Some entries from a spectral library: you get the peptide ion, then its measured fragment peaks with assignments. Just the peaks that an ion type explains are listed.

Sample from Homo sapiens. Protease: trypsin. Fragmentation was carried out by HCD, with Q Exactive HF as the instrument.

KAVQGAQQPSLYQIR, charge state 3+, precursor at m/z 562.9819
876.495  100 <y7>
683.382  79 <b7>
136.076  60 <imm Y>
779.442  38 <y6>
175.119  38 <y1>
579.327  36 <y4>
555.326  23 <b6>
665.375  22 <b7-18>
666.367  21 <b7-17>
342.199  19 <b7(2+)>
811.439  17 <b8>
185.092  15 <internal-PS>
129.066  15 <internal-GA>
438.748  13 <y7(2+)>
484.289  13 <b5>
416.260  12 <y3>
288.203  11 <y2>
257.125  11 <internal-QQ>
201.123  11 <internal-SL>
691.359  10 <b13-18(2+)>
538.302  10 <b6-17>
299.209  9 <b3>
Confidence in the match: almost certain, 99%

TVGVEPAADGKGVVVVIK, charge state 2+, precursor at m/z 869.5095
1252.763  100 <y13>
626.884  60 <y13(2+)>
258.145  32 <b3>
1013.635  30 <y10>
898.609  29 <y9>
129.102  21 <y1-18>
201.124  20 <b2>
173.129  20 <a2>
357.214  18 <b4>
1381.809  17 <y14>
329.219  17 <a4>
769.451  16 <y16(2+)>
486.258  16 <b5>
468.246  15 <b5-18>
1084.678  15 <y11>
682.401  14 <y14-18(2+)>
260.197  13 <y2>
157.097  12 <internal-VG>
691.411  11 <y14(2+)>
147.113  10 <y1>
369.177  8 <internal-EPAA>
286.139  8 <internal-GVE>
359.266  8 <y3>
458.262  7 <a5>
1155.709  7 <y12>
1363.801  7 <y14-18>
355.162  7 <internal-PAAD>
1234.760  6 <y13-18>
240.134  6 <b3-18>
713.493  6 <y7>
130.086  6 <y1-17>
458.334  5 <y4>
1537.887  5 <y16>
725.385  4 <b8>
1478.831  4 <b16>
617.882  4 <y13-18(2+)>
339.204  4 <b4-18>
557.399  4 <y5>
1379.762  4 <b15>
Confidence in the match: almost certain, 99%

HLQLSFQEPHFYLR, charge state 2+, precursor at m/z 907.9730
662.323  100 <y10(2+)>
251.151  49 <b2>
1564.800  42 <y12>
175.119  37 <y1>
223.155  36 <a2>
832.447  34 <y6>
136.076  33 <imm Y>
1323.653  30 <y10>
361.198  26 <b3-18>
1236.616  24 <y9>
1436.737  23 <y11>
898.963  21 <parent-18(2+)>
1089.545  16 <y8>
Confidence in the match: almost certain, 99%